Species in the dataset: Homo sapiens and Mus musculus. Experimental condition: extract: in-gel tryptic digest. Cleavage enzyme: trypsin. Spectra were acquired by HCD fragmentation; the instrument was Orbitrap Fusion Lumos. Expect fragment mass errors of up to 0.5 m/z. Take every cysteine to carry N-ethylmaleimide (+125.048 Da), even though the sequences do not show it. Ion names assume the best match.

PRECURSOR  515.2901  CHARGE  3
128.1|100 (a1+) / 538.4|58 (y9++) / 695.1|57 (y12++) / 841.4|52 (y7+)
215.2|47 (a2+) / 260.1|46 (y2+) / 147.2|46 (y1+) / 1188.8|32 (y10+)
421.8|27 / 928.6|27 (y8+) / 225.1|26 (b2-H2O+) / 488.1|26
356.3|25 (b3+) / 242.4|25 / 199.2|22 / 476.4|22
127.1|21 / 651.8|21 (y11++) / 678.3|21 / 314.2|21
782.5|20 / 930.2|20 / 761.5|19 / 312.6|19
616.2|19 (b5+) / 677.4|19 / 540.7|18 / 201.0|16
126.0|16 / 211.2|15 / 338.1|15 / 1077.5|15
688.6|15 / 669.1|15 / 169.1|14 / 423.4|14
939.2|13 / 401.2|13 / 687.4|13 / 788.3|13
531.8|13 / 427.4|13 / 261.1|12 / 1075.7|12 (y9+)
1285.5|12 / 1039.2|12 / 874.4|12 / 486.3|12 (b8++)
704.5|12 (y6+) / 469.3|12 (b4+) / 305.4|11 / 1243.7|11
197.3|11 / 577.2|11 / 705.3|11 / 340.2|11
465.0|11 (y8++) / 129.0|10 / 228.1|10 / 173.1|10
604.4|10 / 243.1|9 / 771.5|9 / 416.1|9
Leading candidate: (ac)-LSLIFSHMLAELK
Confidence in the match: about even
Not ruled out: (ac)-LSLIFSHMLAEIK, about even
The I/L forms fit the peaks equally well.
Precursor neutral mass: 1542.848 Da